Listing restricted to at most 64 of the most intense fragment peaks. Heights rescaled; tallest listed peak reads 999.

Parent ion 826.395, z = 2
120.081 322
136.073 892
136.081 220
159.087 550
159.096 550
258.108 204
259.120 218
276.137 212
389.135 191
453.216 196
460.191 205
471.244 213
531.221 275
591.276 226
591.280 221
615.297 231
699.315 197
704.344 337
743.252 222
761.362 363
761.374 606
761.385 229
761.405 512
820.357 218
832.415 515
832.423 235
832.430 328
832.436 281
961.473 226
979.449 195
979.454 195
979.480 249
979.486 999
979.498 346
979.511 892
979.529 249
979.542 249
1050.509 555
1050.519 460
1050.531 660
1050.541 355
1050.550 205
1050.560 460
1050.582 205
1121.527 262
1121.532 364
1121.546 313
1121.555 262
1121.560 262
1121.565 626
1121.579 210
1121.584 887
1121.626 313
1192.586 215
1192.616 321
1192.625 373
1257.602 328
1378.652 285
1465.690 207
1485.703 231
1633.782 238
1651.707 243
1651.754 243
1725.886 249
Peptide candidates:
1. WSDAAAAFAGLSREEA	confident
Modifications: none
Molecular formula: C72H106N20O25
Bond coverage: 11 of 15
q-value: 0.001
Protein: L-amino-acid oxidase (IL4I1, Q96RQ9)
Protein's organism: Homo sapiens
Measured neutral mass: 1650.775 Da
Marked peaks: 120.08 = immonium F; 159.10 = a1; 258.11 = DAA internal; 276.14 = FAG internal; 389.14 = b3; 460.19 = b4; 531.22 = b5; 591.28 = y5; 704.34 = y6; 761.37 = y7; 820.36 = b8; 832.42 = y8; 961.47 = y9-H2O; 979.49 = y9; 1050.52 = y10; 1121.56 = y11; 1192.59 = y12; 1378.65 = y14; 1465.69 = y15; 1651.75 = parent

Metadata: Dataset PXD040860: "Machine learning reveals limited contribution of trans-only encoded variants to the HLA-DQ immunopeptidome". The biological source of the sample is Homo sapiens. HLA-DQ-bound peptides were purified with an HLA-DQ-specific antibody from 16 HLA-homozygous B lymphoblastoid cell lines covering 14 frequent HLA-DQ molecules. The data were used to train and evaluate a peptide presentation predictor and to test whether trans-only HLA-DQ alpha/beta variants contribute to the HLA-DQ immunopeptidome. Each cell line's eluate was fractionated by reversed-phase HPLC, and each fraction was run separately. Conditions of this sample: run type: fraction series; strain: IHW09075; material: HLA-homozygous B lymphoblastoid cells; medium: RPMI with 15% fetal bovine serum and sodium pyruvate; extract: HLA-DQ-bound peptides (SPVL3 antibody affinity eluate); fraction: RP-HPLC fraction 23. The peptides were analyzed without enzymatic digestion. Run on TripleTOF 5600.